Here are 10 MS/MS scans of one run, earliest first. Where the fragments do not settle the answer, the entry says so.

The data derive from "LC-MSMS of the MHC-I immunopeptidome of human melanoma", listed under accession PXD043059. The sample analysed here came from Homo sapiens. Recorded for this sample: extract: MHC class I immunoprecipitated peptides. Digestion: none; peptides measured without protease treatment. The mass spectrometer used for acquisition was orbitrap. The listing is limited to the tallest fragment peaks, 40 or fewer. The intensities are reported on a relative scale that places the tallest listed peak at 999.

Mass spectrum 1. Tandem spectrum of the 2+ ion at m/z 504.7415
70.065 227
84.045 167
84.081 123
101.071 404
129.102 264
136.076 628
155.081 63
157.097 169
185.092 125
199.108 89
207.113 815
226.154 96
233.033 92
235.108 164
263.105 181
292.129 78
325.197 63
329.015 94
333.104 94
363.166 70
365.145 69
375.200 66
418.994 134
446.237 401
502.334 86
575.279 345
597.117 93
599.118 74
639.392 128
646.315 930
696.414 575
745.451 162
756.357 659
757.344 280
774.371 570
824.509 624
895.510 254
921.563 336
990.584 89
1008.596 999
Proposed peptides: {"AYQAEAREA": 0.95}
Interpreted peaks:
70.065 227 unknown
84.045 167 Imm-E-H2O
84.081 123 unknown
101.071 404 Imm-Q
129.102 264 unknown
136.076 628 Imm-Y
155.081 63 unknown
157.097 169 unknown
185.092 125 unknown
199.108 89 unknown
207.113 815 a2
226.154 96 unknown
233.033 92 unknown
235.108 164 b2
263.105 181 unknown
292.129 78 internal-YQ
325.197 63 unknown
329.015 94 unknown
333.104 94 unknown
363.166 70 b3
365.145 69 unknown
375.200 66 y3
418.994 134 unknown
446.237 401 y4
502.334 86 unknown
575.279 345 y5
597.117 93 unknown
599.118 74 unknown
639.392 128 unknown
646.315 930 y6
696.414 575 unknown
745.451 162 unknown
756.357 659 y7-H2O
757.344 280 y7-NH3
774.371 570 y7
824.509 624 unknown
895.510 254 unknown
921.563 336 unknown
990.584 89 unknown
1008.596 999 unknown
Likely interfering peptide: SPKGHLTRL [z=2] - b2 at 185.092; y4 at 502.334; y5 at 639.392; y6 at 696.414; y7 at 824.509; y8 at 921.563

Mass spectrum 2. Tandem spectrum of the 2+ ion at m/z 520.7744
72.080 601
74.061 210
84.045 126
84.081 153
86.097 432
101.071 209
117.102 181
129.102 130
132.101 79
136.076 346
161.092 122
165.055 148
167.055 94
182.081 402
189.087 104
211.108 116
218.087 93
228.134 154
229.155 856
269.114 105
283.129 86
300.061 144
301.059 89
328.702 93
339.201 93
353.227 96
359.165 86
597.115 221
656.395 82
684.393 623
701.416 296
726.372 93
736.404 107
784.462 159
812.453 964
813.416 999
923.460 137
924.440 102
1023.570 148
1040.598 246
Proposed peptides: {"VQSSTSIRY": 0.80}
Interpreted peaks:
72.080 601 Imm-V
74.061 210 Imm-T
84.045 126 Imm-Q-NH3
84.081 153 unknown
86.097 432 Imm-L/I
101.071 209 Imm-Q
117.102 181 unknown
129.102 130 unknown
132.101 79 unknown
136.076 346 Imm-Y
161.092 122 unknown
165.055 148 unknown
167.055 94 unknown
182.081 402 y1
189.087 104 unknown
211.108 116 b2-NH3
218.087 93 unknown
228.134 154 b2
229.155 856 unknown
269.114 105 unknown
283.129 86 unknown
300.061 144 unknown
301.059 89 unknown
328.702 93 unknown
339.201 93 unknown
353.227 96 unknown
359.165 86 unknown
597.115 221 unknown
656.395 82 unknown
684.393 623 unknown
701.416 296 unknown
726.372 93 y6
736.404 107 unknown
784.462 159 unknown
812.453 964 unknown
813.416 999 y7
923.460 137 y8-H2O
924.440 102 y8-NH3
1023.570 148 unknown
1040.598 246 unknown

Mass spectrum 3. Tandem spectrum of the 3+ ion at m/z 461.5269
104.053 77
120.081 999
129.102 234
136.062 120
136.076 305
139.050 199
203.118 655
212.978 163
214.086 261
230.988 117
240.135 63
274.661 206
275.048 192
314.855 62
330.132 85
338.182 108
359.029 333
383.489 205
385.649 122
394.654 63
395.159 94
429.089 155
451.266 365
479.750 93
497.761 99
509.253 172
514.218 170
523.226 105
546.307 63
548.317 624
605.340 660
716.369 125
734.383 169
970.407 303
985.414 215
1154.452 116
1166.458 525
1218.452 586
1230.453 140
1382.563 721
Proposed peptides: unknown

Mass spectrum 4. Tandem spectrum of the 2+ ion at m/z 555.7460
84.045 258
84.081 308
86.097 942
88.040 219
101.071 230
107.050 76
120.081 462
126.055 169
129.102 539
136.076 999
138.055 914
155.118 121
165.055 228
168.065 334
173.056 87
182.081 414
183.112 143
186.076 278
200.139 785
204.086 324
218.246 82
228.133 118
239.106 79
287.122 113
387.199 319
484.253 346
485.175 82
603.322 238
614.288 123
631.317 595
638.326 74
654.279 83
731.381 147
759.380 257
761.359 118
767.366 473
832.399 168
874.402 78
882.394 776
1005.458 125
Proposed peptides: unknown

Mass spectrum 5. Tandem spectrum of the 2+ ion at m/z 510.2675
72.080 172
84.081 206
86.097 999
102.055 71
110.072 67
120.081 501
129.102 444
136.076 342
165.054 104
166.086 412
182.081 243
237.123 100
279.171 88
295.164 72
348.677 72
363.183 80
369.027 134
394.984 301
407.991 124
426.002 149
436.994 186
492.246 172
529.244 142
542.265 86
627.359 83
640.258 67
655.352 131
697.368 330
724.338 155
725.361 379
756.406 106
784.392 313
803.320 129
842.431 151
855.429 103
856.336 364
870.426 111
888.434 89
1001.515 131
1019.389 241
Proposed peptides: {"PMKGDPVIY": 0.65}
Interpreted peaks:
72.080 172 Imm-V
84.081 206 Imm-K-NH3
86.097 999 Imm-L/I
102.055 71 unknown
110.072 67 unknown
120.081 501 unknown
129.102 444 unknown
136.076 342 Imm-Y
165.054 104 unknown
166.086 412 unknown
182.081 243 y1
237.123 100 unknown
279.171 88 unknown
295.164 72 y2
348.677 72 unknown
363.183 80 b7²⁺
369.027 134 unknown
394.984 301 unknown
407.991 124 unknown
426.002 149 unknown
436.994 186 unknown
492.246 172 unknown
529.244 142 b5
542.265 86 unknown
627.359 83 unknown
640.258 67 unknown
655.352 131 unknown
697.368 330 a7
724.338 155 unknown
725.361 379 b7
756.406 106 unknown
784.392 313 unknown
803.320 129 unknown
842.431 151 unknown
855.429 103 unknown
856.336 364 unknown
870.426 111 unknown
888.434 89 unknown
1001.515 131 unknown
1019.389 241 unknown

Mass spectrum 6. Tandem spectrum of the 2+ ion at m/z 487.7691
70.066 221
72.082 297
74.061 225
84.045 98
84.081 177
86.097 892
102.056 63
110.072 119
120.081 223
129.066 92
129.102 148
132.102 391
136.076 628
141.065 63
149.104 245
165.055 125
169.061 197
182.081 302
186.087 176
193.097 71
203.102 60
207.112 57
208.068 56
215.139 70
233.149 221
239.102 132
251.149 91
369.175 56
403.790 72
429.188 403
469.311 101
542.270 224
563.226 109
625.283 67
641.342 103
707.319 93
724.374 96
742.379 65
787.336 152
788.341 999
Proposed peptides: {"YQHIVTTL": 0.90}
Interpreted peaks:
70.066 221 unknown
72.082 297 Imm-V
74.061 225 Imm-T
84.045 98 Imm-Q-NH3
84.081 177 unknown
86.097 892 Imm-L/I
102.056 63 unknown
110.072 119 Imm-H
120.081 223 unknown
129.066 92 unknown
129.102 148 unknown
132.102 391 y1
136.076 628 Imm-Y
141.065 63 unknown
149.104 245 unknown
165.055 125 unknown
169.061 197 unknown
182.081 302 unknown
186.087 176 unknown
193.097 71 unknown
203.102 60 internal-TT
207.112 57 unknown
208.068 56 unknown
215.139 70 y2-H2O
233.149 221 y2
239.102 132 unknown
251.149 91 internal-HI
369.175 56 unknown
403.790 72 unknown
429.188 403 b3
469.311 101 unknown
542.270 224 b4
563.226 109 unknown
625.283 67 unknown
641.342 103 b5
707.319 93 unknown
724.374 96 b6-H2O
742.379 65 b6
787.336 152 unknown
788.341 999 unknown

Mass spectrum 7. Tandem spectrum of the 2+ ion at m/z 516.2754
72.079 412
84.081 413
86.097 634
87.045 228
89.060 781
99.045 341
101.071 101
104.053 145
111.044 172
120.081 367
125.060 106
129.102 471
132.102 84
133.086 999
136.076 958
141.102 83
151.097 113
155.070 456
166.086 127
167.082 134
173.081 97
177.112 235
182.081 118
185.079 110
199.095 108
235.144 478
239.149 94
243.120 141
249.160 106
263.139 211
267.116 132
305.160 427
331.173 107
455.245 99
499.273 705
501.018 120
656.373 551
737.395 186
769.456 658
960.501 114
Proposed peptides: unknown

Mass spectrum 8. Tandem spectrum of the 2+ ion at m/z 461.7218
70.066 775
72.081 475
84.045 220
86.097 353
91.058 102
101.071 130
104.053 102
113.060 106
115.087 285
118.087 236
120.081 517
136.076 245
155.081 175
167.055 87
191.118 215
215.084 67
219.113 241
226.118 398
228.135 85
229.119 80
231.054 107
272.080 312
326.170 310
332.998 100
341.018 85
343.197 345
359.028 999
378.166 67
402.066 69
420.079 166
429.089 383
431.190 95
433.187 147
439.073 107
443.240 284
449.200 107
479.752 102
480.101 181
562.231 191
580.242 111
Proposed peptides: {"FAMTEPQV": 0.65}
Interpreted peaks:
70.066 775 Imm-P
72.081 475 Imm-V
84.045 220 Imm-E-H2O
86.097 353 unknown
91.058 102 unknown
101.071 130 Imm-Q
104.053 102 Imm-M
113.060 106 unknown
115.087 285 unknown
118.087 236 y1
120.081 517 Imm-F
136.076 245 unknown
155.081 175 unknown
167.055 87 unknown
191.118 215 a2
215.084 67 unknown
219.113 241 b2
226.118 398 internal-PQ
228.135 85 y2-H2O
229.119 80 y2-NH3
231.054 107 unknown
272.080 312 unknown
326.170 310 y3-NH3
332.998 100 unknown
341.018 85 unknown
343.197 345 y3
359.028 999 unknown
378.166 67 unknown
402.066 69 unknown
420.079 166 unknown
429.089 383 unknown
431.190 95 unknown
433.187 147 b4-H2O
439.073 107 unknown
443.240 284 unknown
449.200 107 unknown
479.752 102 unknown
480.101 181 unknown
562.231 191 b5-H2O
580.242 111 b5

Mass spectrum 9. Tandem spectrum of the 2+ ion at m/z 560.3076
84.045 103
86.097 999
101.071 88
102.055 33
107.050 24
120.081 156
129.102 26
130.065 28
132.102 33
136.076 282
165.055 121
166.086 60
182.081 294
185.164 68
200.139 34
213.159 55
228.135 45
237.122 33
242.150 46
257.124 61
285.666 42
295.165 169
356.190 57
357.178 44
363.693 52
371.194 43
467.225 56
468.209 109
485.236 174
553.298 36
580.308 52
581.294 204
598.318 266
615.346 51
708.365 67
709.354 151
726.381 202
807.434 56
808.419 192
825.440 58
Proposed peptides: {"QLENIQVLY": 0.99}
Interpreted peaks:
84.045 103 Imm-E-H2O
86.097 999 Imm-L/I
101.071 88 a1
102.055 33 Imm-E
107.050 24 unknown
120.081 156 unknown
129.102 26 unknown
130.065 28 unknown
132.102 33 unknown
136.076 282 Imm-Y
165.055 121 unknown
166.086 60 unknown
182.081 294 y1
185.164 68 internal-VL-CO
200.139 34 internal-NI-CO
213.159 55 internal-VL
228.135 45 internal-NI
237.122 33 unknown
242.150 46 b2
257.124 61 unknown
285.666 42 unknown
295.165 169 y2
356.190 57 internal-NIQ
357.178 44 internal-LEN
363.693 52 unknown
371.194 43 b3
467.225 56 b4-H2O
468.209 109 b4-NH3
485.236 174 b4
553.298 36 unknown
580.308 52 b5-H2O
581.294 204 b5-NH3
598.318 266 b5
615.346 51 unknown
708.365 67 b6-H2O
709.354 151 b6-NH3
726.381 202 b6
807.434 56 b7-H2O
808.419 192 b7-NH3
825.440 58 b7

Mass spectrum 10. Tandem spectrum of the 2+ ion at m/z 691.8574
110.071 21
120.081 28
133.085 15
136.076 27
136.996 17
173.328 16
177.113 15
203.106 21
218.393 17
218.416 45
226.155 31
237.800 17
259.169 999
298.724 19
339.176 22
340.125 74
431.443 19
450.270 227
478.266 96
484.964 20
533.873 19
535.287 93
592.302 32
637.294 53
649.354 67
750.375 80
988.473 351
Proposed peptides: unknown